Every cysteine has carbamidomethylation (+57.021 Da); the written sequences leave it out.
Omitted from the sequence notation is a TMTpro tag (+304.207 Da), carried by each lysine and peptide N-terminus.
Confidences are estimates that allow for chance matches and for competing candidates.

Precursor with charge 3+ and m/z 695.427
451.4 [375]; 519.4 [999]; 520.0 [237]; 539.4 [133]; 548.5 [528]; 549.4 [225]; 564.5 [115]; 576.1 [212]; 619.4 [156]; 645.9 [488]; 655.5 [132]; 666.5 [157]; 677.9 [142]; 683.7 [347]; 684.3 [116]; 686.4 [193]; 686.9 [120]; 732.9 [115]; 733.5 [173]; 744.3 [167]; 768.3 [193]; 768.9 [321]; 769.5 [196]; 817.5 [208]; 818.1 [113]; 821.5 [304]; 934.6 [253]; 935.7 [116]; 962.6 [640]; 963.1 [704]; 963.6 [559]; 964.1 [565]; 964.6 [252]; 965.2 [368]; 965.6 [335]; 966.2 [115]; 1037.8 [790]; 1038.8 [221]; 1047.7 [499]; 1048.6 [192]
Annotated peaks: y1 +K = 451.4 | y4 +PGK = 1037.8 | y4^2+ = 519.4 | y5^2+ +L = 576.1 | b5 = 821.5 | b6 +L = 934.6 | b7 +L = 1047.7 | b10^2+ +PGK = 817.5 | b6 iso1 = 935.7 | y4 iso1 = 1038.8 | b7 iso1 = 1048.6
Peptide call: AMGEQLLPGKK (very strong, 99%)
Elemental formula: C75[13C]21H165N17[15N]6O24S | Bond coverage: 4 of 10 | Precursor neutral mass: 2083.259 Da | Order not fixed by the main ion series: A1-Q5, P8-K10

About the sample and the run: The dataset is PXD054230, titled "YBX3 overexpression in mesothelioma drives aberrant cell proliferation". The sample under study is from Homo sapiens. Experimental condition: material: cultured cells; extract: OOPS interface (RNA-bound proteins); mixed conditions: mesothelioma patient-derived cell lines 7T, 8T, 13T and healthy primary control cells. Protease used: trypsin. The instrument in this experiment was Orbitrap Fusion Lumos; ions were fragmented by CID. Expect fragment mass errors of up to 0.5 m/z.